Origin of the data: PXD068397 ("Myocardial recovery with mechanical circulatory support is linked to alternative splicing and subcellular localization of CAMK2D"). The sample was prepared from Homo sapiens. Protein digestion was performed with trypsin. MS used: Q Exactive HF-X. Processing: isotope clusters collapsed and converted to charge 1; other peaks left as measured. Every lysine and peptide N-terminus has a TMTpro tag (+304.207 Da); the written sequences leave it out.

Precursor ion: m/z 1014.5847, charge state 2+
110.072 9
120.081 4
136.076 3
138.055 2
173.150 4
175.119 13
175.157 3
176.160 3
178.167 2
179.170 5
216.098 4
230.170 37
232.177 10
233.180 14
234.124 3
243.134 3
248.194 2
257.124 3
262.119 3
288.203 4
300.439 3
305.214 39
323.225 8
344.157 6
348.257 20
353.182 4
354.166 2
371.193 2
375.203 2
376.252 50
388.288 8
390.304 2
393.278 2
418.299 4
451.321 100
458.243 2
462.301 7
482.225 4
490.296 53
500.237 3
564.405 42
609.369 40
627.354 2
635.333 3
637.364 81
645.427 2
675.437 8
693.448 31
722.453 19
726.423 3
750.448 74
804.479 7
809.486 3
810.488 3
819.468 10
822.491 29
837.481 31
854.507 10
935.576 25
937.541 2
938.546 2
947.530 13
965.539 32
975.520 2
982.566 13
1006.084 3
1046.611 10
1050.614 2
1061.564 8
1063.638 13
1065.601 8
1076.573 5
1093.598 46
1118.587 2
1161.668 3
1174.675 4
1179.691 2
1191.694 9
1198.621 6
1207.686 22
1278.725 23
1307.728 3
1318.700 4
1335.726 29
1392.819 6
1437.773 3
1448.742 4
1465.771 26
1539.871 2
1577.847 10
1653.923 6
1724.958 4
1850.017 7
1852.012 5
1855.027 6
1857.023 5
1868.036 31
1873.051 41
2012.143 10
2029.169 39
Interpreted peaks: y1 451.321 | y2 564.405 | y3 693.448 | y4 822.491 | y5 935.576 | y6 1063.638 | y7 1191.694 | y8 1278.725 | b1 376.252 | b2 490.296 | b3 637.364 | b4 750.448 | b5 837.481 | b6 965.539 | b7 1093.598 | b9 1335.726 | b11 1577.847 | y3-H2O 675.437 | y4-H2O 804.479 | y6-NH3 1046.611 | y7-NH3 1174.675 | b5-H2O 819.468 | b6-H2O 947.530 | b7-NH3 1076.573 | b9-NH3 1318.700 | a1 348.257 | a2 462.301 | a3 609.369 | a4 722.453 | a5 809.486 | a6 937.541 | a7 1065.601 | a9 1307.728 | internal SQ 216.098 | internal NF-CO 234.124 | internal LE 243.134 | internal QQ 257.124 | internal NF 262.119 | internal SQQ 344.157 | internal QLE-H2O 353.182 | internal QLE 371.193 | internal NFL 375.203 | internal QLEE 500.237 | immonium F 120.081 | cleaved tag 305.214 | a5 13C 810.488
Candidates:
* ANFLSQQLEEIK: high, 99%
Modified residues: only the fixed ones; Chemical formula: C79[13C]14H152N18[15N]4O27; Share of listed intensity explained: 68%; From protein: Filamin-A-interacting protein 1 (FILIP1, Q7Z7B0); Residues: 674-685; Protein's organism: Homo sapiens; Residues the ladder does not order: none